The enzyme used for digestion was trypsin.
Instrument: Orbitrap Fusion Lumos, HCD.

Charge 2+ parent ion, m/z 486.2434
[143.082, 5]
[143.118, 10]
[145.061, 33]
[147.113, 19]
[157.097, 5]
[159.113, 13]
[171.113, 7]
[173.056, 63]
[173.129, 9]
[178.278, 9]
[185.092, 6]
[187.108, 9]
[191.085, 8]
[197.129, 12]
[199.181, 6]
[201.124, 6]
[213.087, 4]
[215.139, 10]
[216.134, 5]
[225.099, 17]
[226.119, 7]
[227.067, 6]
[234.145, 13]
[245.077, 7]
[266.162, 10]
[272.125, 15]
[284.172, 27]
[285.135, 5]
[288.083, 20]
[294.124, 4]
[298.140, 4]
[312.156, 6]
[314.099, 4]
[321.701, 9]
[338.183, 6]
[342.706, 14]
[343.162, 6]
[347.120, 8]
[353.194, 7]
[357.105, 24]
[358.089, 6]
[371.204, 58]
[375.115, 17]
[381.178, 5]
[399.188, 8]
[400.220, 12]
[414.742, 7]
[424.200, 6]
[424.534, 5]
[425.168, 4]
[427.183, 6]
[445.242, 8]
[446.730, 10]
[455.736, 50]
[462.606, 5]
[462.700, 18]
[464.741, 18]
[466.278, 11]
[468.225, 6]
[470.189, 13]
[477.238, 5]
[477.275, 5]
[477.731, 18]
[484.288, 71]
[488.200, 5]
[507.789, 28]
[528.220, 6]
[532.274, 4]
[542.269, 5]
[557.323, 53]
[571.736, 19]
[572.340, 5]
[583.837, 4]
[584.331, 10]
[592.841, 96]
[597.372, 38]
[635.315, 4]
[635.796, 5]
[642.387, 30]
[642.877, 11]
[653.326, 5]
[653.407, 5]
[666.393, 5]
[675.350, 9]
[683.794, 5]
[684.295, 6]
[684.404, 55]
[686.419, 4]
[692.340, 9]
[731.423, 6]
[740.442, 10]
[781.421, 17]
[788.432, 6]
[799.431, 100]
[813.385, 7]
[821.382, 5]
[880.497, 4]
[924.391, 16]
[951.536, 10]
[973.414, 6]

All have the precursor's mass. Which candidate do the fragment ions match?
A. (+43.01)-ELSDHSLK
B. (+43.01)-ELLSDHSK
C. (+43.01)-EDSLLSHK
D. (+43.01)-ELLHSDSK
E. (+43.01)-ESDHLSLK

C

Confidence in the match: 90%
Assigned peaks:
y7	799.431
y4	484.288
b1	173.056
y3	371.204
y6	684.404
y5	597.372
a1	145.061
y2	284.172
b3-18	357.105
b2	288.083
y1	147.113
precursor-17^2	477.731
b3	375.115
int(SH)	225.099
y7-18	781.421
y6^2	342.706
b4-18	470.189
y7^2	400.220
y4-18	466.278
y2-18	266.162
int(SL-28)	173.129
a3	347.120
y3-18	353.194
int(SL)	201.124
int(LSH)	338.183
precursor-18^2	477.238
b4	488.200
y6-18	666.393